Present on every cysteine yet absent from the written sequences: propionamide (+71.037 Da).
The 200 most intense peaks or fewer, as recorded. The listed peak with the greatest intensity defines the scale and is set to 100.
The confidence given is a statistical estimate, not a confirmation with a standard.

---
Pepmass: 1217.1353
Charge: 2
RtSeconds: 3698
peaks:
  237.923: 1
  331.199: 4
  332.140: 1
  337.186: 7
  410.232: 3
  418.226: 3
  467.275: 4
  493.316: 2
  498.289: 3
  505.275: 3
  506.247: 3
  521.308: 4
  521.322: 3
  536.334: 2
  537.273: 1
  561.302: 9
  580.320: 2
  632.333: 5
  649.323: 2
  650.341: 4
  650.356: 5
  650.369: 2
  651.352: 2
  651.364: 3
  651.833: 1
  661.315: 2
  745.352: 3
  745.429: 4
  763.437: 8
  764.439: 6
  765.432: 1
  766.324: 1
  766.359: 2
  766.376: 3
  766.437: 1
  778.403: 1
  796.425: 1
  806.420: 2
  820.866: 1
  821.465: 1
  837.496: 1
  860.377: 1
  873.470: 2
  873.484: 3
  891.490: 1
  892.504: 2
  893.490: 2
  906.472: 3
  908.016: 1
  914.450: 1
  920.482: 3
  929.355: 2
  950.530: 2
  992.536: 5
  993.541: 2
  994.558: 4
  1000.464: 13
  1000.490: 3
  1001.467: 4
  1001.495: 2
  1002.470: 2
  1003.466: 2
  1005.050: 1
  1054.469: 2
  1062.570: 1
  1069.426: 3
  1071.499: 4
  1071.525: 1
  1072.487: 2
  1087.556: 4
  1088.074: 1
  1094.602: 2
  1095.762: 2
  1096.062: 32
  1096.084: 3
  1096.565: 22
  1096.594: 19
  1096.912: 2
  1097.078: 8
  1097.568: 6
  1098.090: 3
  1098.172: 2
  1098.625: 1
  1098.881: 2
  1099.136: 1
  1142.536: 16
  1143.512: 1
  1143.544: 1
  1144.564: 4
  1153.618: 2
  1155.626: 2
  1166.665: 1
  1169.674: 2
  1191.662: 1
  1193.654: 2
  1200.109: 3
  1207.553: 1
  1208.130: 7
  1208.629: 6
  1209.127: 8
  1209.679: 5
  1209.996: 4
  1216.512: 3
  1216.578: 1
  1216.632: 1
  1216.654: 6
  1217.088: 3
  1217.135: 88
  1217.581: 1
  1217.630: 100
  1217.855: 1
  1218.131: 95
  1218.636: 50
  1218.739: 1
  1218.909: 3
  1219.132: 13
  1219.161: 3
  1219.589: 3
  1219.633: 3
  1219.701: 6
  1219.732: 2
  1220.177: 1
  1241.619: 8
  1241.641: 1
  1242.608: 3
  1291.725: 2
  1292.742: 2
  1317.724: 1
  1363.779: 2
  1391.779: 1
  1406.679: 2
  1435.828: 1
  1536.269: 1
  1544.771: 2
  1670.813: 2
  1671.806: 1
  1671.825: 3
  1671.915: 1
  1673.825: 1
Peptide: ELPPAAAIGATSLVAAPHSSSSSPSK, highly likely
PTMs: none; Theoretical neutral mass: 2432.2547 Da; Precursor mass error: +0.5 ppm; Bond coverage: 12 of 25
Peak identities: {"1217.630": "prec++ isotope", "1218.131": "prec++ 2nd isotope", "1217.135": "prec++", "1218.636": "prec++ 3rd isotope", "1096.062": "y24++", "1096.565": "y24++ isotope", "1142.536": "y12", "1000.464": "y10", "561.302": "b6-H2O", "1241.619": "y13", "763.437": "b8", "1209.127": "prec-H2O++ 2nd isotope", "1208.130": "prec-H2O++", "337.186": "internal-PPAA", "1208.629": "prec-H2O++ isotope", "764.439": "b8 isotope", "650.356": "b7", "992.536": "b11", "632.333": "b7-H2O", "521.308": "internal-PPAAAI", "1071.499": "y11", "745.429": "b8-H2O", "1001.467": "y10 isotope", "331.199": "y3", "1087.556": "y24-NH3++", "1671.825": "y18 isotope", "651.364": "b7 isotope", "418.226": "y4", "873.484": "b10-H2O", "661.315": "y7-H2O", "766.359": "y8", "1003.466": "y10 3rd isotope", "1670.813": "y18", "1002.470": "y10 2nd isotope", "1054.469": "y11-NH3", "1291.725": "b14", "993.541": "b11 isotope", "1143.544": "y12 isotope", "891.490": "b10", "1671.806": "y18 isotope"}

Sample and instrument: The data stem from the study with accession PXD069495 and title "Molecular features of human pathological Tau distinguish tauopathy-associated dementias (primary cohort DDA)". Sample species: Homo sapiens. The sample: material: cerebral cortex; clinical group: chronic traumatic encephalopathy; extract: sarkosyl-insoluble fraction. Proteins were digested with trypsin. MS used: timsTOF Pro.